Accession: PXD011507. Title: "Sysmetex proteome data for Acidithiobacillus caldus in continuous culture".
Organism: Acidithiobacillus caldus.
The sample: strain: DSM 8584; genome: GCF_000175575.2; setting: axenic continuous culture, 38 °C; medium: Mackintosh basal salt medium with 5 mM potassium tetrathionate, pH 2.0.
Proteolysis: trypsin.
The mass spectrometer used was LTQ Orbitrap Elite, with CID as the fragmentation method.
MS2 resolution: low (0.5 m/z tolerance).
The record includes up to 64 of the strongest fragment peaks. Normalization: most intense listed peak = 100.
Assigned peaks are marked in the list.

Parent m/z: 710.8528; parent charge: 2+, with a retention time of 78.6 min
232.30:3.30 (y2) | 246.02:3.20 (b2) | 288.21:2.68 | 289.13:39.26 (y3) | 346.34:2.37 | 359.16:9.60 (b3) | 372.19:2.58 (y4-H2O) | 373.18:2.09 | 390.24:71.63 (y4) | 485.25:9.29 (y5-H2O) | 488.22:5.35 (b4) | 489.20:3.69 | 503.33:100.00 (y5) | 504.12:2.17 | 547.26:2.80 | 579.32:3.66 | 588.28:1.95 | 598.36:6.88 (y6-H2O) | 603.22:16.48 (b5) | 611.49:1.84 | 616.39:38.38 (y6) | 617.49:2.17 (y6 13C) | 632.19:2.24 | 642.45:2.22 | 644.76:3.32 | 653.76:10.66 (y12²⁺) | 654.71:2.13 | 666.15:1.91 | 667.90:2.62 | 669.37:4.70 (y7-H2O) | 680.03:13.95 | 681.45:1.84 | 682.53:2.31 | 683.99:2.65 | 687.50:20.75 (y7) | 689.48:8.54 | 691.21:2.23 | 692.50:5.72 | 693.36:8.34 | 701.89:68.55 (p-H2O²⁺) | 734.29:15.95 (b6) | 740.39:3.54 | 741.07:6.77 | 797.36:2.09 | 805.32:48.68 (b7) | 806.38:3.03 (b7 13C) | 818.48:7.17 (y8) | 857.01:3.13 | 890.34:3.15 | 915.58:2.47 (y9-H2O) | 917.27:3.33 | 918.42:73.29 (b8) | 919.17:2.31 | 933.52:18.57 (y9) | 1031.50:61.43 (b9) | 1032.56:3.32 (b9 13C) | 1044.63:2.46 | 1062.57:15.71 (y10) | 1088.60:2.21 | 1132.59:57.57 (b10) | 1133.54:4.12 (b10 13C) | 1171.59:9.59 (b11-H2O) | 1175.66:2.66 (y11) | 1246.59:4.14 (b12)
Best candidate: [Carbamyl]-AMLEDMAILTGGR
How sure: probable
Also possible: none
Elemental formula: C58H101N17O20S2; Calculated mass: 1419.6850 Da; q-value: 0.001; From protein: Chaperonin GroEL (groEL, A0A1E7YW66); Protein's organism: Acidithiobacillus caldus